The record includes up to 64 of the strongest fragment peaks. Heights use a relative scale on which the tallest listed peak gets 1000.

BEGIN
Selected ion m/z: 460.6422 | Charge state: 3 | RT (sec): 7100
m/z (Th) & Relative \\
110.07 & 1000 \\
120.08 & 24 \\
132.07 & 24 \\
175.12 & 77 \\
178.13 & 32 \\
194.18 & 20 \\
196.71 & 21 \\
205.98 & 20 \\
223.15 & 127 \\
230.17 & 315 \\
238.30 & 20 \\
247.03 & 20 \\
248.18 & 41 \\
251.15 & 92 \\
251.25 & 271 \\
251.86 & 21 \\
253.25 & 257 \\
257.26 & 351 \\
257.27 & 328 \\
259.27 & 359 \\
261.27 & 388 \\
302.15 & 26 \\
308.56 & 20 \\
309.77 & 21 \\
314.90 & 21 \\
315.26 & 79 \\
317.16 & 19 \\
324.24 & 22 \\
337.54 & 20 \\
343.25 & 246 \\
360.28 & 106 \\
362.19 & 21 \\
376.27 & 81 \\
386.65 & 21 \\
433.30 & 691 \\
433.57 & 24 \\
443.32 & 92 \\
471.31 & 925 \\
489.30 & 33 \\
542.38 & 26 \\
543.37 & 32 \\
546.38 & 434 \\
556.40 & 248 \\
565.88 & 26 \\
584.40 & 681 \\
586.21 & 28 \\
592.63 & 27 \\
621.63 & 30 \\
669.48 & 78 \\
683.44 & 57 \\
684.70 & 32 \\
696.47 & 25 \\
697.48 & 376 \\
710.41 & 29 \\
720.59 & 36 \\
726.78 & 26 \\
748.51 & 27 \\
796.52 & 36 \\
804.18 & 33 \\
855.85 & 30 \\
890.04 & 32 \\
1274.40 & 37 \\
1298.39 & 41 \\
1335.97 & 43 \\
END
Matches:
1) [TMT6plex]-LQLLHIGK[TMT6plex] [0.99]
Modifications: a TMT 6/10/11-plex tag on the N-terminus and a TMT 6/10/11-plex tag on K8 | Monoisotopic mass: 1378.9066 Da | Error: -1.3 ppm | Source protein: FERM domain-containing protein 8 (MGAL_10B063663, A0A8B6E5T3) | Position in protein: 221-228 | Neutral mass: 1378.905 Da | Residues the ladder does not order: none
Matched peaks: 376.27 is y1 +K[TMT6plex], 433.30 is y2 +G, 546.38 is y3 +I, 683.44 is y4 +H, 796.52 is y5 +L, 343.25 is b1 +[TMT6plex]-L, 471.31 is b2 +Q, 584.40 is b3 +L, 697.48 is b4 +L, 315.26 is a1, 443.32 is a2, 556.40 is a3, 669.48 is a4, 223.15 is int LH-28, 251.15 is int LH, 110.07 is imm H, 230.17 is whole tag

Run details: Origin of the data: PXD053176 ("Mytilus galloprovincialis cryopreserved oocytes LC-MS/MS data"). Derived from Mytilus galloprovincialis. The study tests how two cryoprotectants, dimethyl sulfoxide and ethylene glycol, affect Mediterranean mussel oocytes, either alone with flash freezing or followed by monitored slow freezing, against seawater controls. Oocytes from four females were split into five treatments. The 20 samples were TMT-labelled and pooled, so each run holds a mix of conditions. The sample: material: oocytes; multiplexed conditions: seawater control, DMSO 1.5 M, ethylene glycol 1.5 M, each cryoprotectant with flash freezing or monitored slow freezing; fraction: 8. Cleavage enzyme: trypsin. The instrument was LTQ Orbitrap Elite.